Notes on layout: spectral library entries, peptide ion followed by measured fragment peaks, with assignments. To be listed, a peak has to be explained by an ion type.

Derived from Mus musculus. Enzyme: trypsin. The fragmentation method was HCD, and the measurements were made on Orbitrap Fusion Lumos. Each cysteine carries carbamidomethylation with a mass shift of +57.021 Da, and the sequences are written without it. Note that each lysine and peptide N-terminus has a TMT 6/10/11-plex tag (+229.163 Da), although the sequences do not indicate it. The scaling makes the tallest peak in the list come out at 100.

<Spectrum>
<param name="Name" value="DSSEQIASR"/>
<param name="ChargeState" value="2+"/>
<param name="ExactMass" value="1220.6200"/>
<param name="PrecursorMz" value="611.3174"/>
<mz_values>158.092 175.119 230.170 245.124 345.196 519.261 574.329 602.310 648.303 776.360 877.440 889.444</mz_values>
<intensity_values>30 84 100 25 36 16 32 37 66 87 74 40</intensity_values>
<ann>"y1-NH3" "y1" "whole tag" "y2-NH3" "b1" "b3" "y5" "prec-H2O^2" "b4" "b5" "y8" "b6"</ann>
</Spectrum>
Chance of being right: 99%

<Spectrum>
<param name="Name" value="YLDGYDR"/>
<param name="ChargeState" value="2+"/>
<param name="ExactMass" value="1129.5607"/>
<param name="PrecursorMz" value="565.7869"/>
<mz_values>136.076 158.092 175.119 193.097 201.123 221.091 229.118 230.170 273.119 279.097 286.140 290.146 336.119 365.239 393.233 436.182 478.323 493.203 506.317 510.230 556.781 608.232 621.344 625.258 678.365 738.340 813.434 841.427 956.462</mz_values>
<intensity_values>19 14 77 6 3 3 3 82 18 4 2 5 3 16 34 3 5 5 18 100 5 3 58 9 39 17 22 10 22</intensity_values>
<ann>"imm(Y)" "y1-NH3" "y1" "internal GY-CO" "internal LD-CO" "internal GY" "internal LD" "whole tag" "y2-NH3" "internal YD" "internal LDG" "y2" "internal DGY" "a1" "b1" "y3-NH3" "a2" "y4-NH3" "b2" "y4" "prec-H2O^2" "y5-NH3" "b3" "y5" "b4" "y6" "a5" "b5" "b6"</ann>
</Spectrum>
Chance of being right: 99%